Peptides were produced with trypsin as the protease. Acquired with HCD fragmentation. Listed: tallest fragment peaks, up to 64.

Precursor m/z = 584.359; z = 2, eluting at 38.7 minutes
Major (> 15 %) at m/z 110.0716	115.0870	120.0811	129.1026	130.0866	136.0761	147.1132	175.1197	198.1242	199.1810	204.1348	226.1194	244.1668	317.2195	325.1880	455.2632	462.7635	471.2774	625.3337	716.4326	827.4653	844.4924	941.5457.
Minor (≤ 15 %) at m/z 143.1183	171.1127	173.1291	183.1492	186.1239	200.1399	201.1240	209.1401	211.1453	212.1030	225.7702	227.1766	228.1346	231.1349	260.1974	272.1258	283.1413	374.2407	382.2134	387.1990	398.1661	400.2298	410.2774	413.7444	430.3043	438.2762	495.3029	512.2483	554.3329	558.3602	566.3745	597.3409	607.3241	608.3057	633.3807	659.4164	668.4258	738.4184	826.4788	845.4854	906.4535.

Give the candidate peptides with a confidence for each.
{"LLPQGTGALIGK": "near certain"}

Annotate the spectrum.
m/z 147.1132: y1
m/z 204.1348: y2
m/z 317.2195: y3
m/z 430.3043: y4
m/z 558.3602: y6
m/z 659.4164: y7
m/z 716.4326: y8
m/z 844.4924: y9
m/z 941.5457: y10
m/z 471.2774: y10++
m/z 227.1766: b2
m/z 738.4184: b8
m/z 129.1026: y1-H2O
m/z 130.0866: y1-NH3
m/z 186.1239: y2-H2O
m/z 826.4788: y9-H2O
m/z 827.4653: y9-NH3
m/z 413.7444: y9-H2O++
m/z 462.7635: y10-NH3++
m/z 199.1810: a2
m/z 143.1183: internal IG-CO
m/z 171.1127: internal IG
m/z 183.1492: internal LP-CO
m/z 198.1242: internal PQ-CO
m/z 211.1453: internal LP
m/z 226.1194: internal PQ
m/z 283.1413: internal PQG
m/z 512.2483: internal PQGTGA

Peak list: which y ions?
y1, y2, y3, y4, y6, y7, y8, y9 and y10.